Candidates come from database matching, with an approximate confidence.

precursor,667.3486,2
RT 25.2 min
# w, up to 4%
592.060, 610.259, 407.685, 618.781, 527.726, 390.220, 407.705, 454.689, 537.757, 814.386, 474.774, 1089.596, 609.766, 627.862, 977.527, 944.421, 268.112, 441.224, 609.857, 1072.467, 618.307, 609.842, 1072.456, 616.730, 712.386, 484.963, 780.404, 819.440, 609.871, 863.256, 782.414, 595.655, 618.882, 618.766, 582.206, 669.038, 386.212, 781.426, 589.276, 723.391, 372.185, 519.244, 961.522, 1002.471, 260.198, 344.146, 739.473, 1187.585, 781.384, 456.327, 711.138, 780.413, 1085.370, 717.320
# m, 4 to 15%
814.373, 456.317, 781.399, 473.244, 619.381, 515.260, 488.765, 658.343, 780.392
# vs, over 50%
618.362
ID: RQTEPVS(+79.97)PVLK
Assignment confidence: 0.99
Runners-up: nothing close
PTMs: phosphorylation on S7; Formula: C55H97N16O20P; Theoretical neutral mass: 1332.6803 Da; Intensity explained: 49%; Cleavages seen: 5 of 10; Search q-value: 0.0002; Protein's organism: Homo sapiens
Annotated peaks:
mz,ion
260.198,y(2)
456.317,y(4)
819.440,y(7)
386.212,b(3)
515.260,b(4)
537.757,b(9) 2+
1187.585,b(10)
780.404,b(7)-H3PO4
488.765,b(9)-H3PO4 2+
1089.596,b(10)-H3PO4
618.362,precursor-H3PO4 2+
658.343,precursor-H2O 2+
Probably mixed in: LFEEPEDPSNR [z=2] - y(4) 473.244, b(4) 519.244, y(6) 717.320, y(7) 814.373, y(9) 1072.456

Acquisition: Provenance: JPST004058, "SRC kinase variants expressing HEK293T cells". Sample from Homo sapiens. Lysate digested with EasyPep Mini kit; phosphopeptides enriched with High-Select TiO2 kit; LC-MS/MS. The sample: strain: HEK293T; material: cell lysate; extract: TiO2 phosphopeptide enrichment. Peptides were produced with trypsin as the protease.